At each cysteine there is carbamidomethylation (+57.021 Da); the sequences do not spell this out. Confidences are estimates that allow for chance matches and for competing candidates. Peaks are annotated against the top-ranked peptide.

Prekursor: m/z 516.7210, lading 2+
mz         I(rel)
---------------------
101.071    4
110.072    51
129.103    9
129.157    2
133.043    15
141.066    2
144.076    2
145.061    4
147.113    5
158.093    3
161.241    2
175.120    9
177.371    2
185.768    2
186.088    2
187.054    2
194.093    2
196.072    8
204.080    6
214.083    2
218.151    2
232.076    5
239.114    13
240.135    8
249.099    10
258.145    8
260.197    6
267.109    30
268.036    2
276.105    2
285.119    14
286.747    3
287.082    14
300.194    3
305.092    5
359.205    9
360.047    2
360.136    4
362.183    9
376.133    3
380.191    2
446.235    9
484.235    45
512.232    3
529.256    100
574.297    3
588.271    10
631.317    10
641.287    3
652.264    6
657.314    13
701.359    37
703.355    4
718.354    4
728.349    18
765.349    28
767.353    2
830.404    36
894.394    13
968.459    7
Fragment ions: imm(Q) (101.071), imm(C(cam)) (133.043), b2 (145.061), y1-NH3 (158.093), y1 (175.120), b3-H2O (287.082), b3 (305.092), int. CAQ (360.136), b4 (376.133), y4-NH3 (512.232), y4 (529.256), y5 (657.314), y6 (728.349)
Likeliest peptide: GSCAQPPCR (confidence 99%)
Formula: C39H65N15O14S2
Theoretical neutral mass: 1031.4277 Da
Mass error: -0.2 ppm
Explained intensity: 31%
Backbone bonds with an ion: 5 of 8
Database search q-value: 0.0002
Residues the ladder does not order: G1-S2, P6-C8

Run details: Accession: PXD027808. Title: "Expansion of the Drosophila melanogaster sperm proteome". Sampled organism(s): Drosophila melanogaster. Recorded for this sample: strain: w1118; material: sperm from seminal vesicles; time: 7 days old; medium: cornmeal medium. Digestion was done with trypsin. Instrument of acquisition: Q Exactive.